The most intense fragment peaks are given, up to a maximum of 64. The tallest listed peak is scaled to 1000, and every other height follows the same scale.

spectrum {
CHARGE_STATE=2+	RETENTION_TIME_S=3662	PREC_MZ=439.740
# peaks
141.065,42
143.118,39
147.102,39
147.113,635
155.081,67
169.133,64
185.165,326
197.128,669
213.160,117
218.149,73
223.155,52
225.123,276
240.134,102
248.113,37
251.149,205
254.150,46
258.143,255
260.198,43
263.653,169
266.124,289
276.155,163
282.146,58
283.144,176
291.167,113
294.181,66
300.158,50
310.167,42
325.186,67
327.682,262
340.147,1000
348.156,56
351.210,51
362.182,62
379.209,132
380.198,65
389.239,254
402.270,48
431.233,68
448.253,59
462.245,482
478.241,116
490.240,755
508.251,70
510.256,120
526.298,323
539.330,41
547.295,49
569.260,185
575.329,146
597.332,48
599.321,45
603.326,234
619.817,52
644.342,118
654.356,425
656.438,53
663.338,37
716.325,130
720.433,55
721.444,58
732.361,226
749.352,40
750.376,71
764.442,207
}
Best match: [-17.0265]-QLGAHLEK, probability 0.99
Calculated mass: 877.4658 Da
Backbone bonds with an ion: 6 of 7
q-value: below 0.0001
From protein: DNA-directed RNA polymerase subunit beta (rpoB, Q6MJ09)
Order taken from the database: Q1-L2
Peak identities: 147.113 (y1), 276.155 (y2), 389.239 (y3), 526.298 (y4), 263.653 (y4++), 597.332 (y5), 654.356 (y6), 327.682 (y6++), 225.123 (b2), 282.146 (b3), 490.240 (b5), 603.326 (b6), 732.361 (b7), 258.143 (y2-H2O), 197.128 (a2), 254.150 (a3), 462.245 (a5), 575.329 (a6), 223.155 (internal-HL-CO), 251.149 (internal-HL), 266.124 (internal-GAH), 379.209 (internal-LGAH)

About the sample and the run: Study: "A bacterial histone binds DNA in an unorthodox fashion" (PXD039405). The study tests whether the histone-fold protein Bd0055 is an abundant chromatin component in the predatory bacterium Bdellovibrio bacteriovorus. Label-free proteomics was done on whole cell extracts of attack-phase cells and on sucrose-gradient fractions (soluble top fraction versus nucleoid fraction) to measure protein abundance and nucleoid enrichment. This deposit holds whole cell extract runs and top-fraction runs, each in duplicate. Whole cell extracts or sucrose-gradient fractions digested with LysC/trypsin (iST PreOmics kit); nano-LC C18 with DMSO/formic acid gradients; data-dependent positive mode on Q Exactive (HCD) or LTQ Orbitrap Velos (CID); MaxQuant label-free quantification. Experimental condition: organism: Bdellovibrio bacteriovorus; material: cells; extract: whole cell extract; method: Q Exactive, HCD, 120 min gradient. Digestion was done with trypsin. Which fragmentation method? HCD.